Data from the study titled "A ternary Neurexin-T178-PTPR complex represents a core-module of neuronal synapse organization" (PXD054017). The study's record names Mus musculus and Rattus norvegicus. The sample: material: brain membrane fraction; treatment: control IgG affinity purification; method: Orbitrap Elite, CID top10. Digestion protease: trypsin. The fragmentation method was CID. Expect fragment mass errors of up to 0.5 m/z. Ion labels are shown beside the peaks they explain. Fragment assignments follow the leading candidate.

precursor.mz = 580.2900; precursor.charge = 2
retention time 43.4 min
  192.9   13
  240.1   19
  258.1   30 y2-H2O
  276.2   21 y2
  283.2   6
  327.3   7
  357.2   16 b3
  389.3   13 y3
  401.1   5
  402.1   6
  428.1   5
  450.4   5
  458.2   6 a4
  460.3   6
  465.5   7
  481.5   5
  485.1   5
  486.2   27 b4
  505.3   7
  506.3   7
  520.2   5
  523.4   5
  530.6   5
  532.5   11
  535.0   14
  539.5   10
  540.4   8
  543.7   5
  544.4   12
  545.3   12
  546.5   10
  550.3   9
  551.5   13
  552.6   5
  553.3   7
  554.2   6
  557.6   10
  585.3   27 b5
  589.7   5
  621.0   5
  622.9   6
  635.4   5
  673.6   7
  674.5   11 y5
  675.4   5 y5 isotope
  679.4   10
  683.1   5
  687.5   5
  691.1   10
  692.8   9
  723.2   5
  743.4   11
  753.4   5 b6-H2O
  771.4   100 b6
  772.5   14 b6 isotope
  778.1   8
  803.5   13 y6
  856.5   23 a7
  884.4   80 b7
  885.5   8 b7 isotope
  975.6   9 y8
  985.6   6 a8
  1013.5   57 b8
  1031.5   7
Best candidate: (+27.99)-RGDEVWIEK - likely
Neutral mass: 1158.565 Da